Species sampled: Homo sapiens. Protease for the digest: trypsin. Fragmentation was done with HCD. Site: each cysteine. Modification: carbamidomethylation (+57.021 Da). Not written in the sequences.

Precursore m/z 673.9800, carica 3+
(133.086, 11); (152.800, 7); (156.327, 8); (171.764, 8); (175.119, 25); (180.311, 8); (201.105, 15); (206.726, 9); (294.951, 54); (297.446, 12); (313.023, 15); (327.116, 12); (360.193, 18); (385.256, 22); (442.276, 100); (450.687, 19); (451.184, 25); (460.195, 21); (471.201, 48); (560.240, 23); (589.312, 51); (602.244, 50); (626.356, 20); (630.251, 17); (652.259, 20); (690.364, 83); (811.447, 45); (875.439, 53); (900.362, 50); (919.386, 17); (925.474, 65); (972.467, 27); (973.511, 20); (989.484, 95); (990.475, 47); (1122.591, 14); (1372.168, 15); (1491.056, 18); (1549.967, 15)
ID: PMNQMSQTLNGQTM[Oxidation]GPLR
Probability: 99%
Elemental formula: C81H138N26O28S3 | Precursor mass error: -7.6 ppm | Protein: Mastermind-like protein 2 (MAML2, Q8IZL2) | Position in protein: 1028-1045
Peaks accounted for:
* 175.119 = y1
* 201.105 = a2
* 385.256 = y3
* 442.276 = y4
* 471.201 = b4
* 589.312 = y5
* 602.244 = b5
* 690.364 = y6
* 811.447 = y8-CH4SO
* 875.439 = y8
* 900.362 = b8-H2O
* 972.467 = y9-NH3
* 989.484 = y9